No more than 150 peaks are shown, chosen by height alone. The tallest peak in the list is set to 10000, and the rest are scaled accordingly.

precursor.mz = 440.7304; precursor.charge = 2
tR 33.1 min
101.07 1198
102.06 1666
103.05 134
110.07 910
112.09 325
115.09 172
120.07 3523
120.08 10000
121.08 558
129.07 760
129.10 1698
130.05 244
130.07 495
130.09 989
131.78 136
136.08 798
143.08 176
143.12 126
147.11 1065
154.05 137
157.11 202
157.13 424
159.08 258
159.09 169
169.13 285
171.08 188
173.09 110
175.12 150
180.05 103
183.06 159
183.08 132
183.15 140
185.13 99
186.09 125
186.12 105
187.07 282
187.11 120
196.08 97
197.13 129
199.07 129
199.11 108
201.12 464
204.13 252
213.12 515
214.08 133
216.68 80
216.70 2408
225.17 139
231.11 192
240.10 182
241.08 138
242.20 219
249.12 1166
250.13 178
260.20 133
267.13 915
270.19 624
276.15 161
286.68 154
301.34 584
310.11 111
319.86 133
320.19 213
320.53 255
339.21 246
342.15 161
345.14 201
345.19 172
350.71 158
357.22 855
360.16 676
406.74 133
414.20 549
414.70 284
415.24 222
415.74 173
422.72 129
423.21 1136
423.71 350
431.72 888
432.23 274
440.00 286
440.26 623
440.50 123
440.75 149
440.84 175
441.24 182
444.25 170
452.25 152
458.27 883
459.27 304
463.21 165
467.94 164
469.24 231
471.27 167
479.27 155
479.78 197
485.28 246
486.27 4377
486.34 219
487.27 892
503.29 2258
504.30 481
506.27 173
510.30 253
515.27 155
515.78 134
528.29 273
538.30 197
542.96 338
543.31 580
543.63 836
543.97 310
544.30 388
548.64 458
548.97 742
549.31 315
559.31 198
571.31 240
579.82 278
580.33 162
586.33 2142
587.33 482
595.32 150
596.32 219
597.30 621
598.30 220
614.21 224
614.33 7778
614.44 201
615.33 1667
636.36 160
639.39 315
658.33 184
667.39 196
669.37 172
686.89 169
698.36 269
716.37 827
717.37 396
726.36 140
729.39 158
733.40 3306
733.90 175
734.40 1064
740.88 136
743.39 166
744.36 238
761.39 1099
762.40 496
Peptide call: RISEQFT
Confidence in the match: 95%
Modifications: none; Monoisotopic mass: 879.4450 Da; Error: +1.4 ppm; Matched intensity: 57%; Cleavages seen: 5 of 6; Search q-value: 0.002; Observed mass: 879.446 Da; Termini: one end was not made by the enzyme; Residues whose order the peaks leave open: R1-I2
Peaks accounted for: y_1 (120.07), y_2 (267.13), b_2 (270.19), b_3 (357.22), b_4 (486.27), b_5 (614.33), b_6 (761.39), y_1-H2O (102.06), y_2-H2O (249.12), b_3-H2O (339.21), b_4-NH3 (469.24), b_5-H2O (596.32), b_5-NH3 (597.30), b_6-H2O (743.39), b_6-NH3 (744.36), a_2 (242.20), a_4 (458.27), a_5 (586.33), a_6 (733.40), parent-H2O++ (431.72), internal IS (201.12), internal SEQ (345.14), immonium Q (101.07), immonium R-NH3 (112.09), immonium F (120.08), immonium F iso1 (121.08), y_2-H2O iso1 (250.13), parent-H2O++ iso1 (432.23), a_4 iso1 (459.27), b_4 iso1 (487.27), a_5 iso1 (587.33), b_5-NH3 iso1 (598.30), b_5 iso1 (615.33), a_6 iso1 (734.40), b_6 iso1 (762.40)

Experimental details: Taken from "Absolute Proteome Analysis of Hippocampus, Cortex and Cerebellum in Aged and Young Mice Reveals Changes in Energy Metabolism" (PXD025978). The sample was sourced from Mus musculus. The protease here was trypsin. Acquisition details: instrument Q Exactive HF, fragmentation HCD.